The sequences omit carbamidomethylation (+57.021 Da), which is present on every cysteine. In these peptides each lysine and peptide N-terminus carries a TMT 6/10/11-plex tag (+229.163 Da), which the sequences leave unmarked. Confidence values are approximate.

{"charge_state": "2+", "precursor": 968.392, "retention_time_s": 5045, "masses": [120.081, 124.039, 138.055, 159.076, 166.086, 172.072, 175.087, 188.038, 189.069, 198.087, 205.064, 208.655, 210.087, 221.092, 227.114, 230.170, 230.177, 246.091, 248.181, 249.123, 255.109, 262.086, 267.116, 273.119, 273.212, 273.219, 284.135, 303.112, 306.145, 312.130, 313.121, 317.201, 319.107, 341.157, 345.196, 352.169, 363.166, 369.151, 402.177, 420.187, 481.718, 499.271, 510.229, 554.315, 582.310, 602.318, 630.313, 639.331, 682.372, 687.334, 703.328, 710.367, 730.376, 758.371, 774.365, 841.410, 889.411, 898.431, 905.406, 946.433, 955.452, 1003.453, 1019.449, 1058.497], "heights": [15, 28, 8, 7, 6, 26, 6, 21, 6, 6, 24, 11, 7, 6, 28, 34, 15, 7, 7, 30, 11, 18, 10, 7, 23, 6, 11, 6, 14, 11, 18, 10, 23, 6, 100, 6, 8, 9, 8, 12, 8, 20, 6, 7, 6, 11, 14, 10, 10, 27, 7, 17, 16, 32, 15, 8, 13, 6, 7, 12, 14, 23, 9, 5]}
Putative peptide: DPGMGAMGGM[Oxidation]GGGMGGGM[Oxidation]F
How sure: doubtful
Next best: DPGMGAMGGMGGGM[Oxidation]GGGM[Oxidation]F (doubtful); DPGMGAM[Oxidation]GGMGGGMGGGM[Oxidation]F (doubtful); DPGMGAMGGM[Oxidation]GGGM[Oxidation]GGGMF (doubtful)
Too few site-determining ions to place the modification firmly.
Source protein: 60 kDa heat shock protein, mitochondrial (HSPD1, P10809)
Location: 555-573
Protein's organism: Homo sapiens
Peak annotations (best match): 120.081 immonium F, 166.086 y1, 172.072 internal GGG, 230.170 cleaved tag, 246.091 internal GMG, 249.123 y2-CH4SO, 262.086 internal GGM[Oxidation], 303.112 internal GGGM, 306.145 y3-CH4SO, 313.121 y2, 317.201 a1, 319.107 internal GGM[Oxidation]G, 345.196 b1, 363.166 y4-CH4SO, 420.187 y5-CH4SO, 499.271 b3, 602.318 a4, 630.313 b4, 687.334 b5, 730.376 a6, 758.371 b6, 889.411 b7, 946.433 b8, 1003.453 b9

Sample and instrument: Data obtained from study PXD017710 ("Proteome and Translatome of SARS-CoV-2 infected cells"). Species: Homo sapiens. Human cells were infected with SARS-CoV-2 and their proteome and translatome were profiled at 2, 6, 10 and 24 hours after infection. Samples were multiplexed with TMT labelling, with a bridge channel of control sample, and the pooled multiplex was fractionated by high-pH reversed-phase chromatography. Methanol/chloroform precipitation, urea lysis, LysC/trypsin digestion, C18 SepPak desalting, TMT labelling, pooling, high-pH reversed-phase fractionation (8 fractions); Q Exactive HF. Enzyme used for proteolysis: trypsin. Tandem mass spectra were obtained on Q Exactive HF by means of HCD fragmentation.